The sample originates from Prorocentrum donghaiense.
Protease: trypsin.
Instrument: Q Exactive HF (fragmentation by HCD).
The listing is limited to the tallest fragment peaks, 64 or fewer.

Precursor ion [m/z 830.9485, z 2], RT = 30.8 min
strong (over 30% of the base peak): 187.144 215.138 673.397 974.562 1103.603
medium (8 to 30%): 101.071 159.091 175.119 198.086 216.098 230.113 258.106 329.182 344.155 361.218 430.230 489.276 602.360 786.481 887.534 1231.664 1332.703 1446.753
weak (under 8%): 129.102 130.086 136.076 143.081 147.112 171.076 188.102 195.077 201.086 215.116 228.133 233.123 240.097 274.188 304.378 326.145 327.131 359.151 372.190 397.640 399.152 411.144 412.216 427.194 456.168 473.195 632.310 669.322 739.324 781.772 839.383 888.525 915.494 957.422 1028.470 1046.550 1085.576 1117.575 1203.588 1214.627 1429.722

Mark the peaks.
175.119 -> y1 +R; 274.188 -> y2 +V; 361.218 -> y3 +S; 489.276 -> y4 +Q; 602.360 -> y5 +L; 673.397 -> y6 +A; 786.481 -> y7 +I; 887.534 -> y8 +T; 974.562 -> y9 +S; 1103.603 -> y10 +E; 1231.664 -> y11 +Q; 1332.703 -> y12 +T; 1446.753 -> y13 +N; 215.138 -> b2 +TI; 329.182 -> b3 +N; 430.230 -> b4 +T; 1214.627 -> y11-NH3; 1429.722 -> y13-NH3; 412.216 -> b4-H2O; 669.322 -> b6-H2O; 187.144 -> a2; 188.102 -> internal NT-CO; 198.086 -> internal NT-H2O; 216.098 -> internal NT; 228.133 -> internal IN; 230.113 -> internal TQ; 240.097 -> internal QE-H2O; 258.106 -> internal QE; 326.145 -> internal NTQ-H2O; 344.155 -> internal NTQ; 473.195 -> internal NTQE; 101.071 -> imm(Q)

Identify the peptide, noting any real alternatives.
1. TINTQESTIALQSVR, probability 0.99

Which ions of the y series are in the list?
y1, y2, y3, y4, y5, y6, y7, y8, y9, y10, y11, y12 and y13.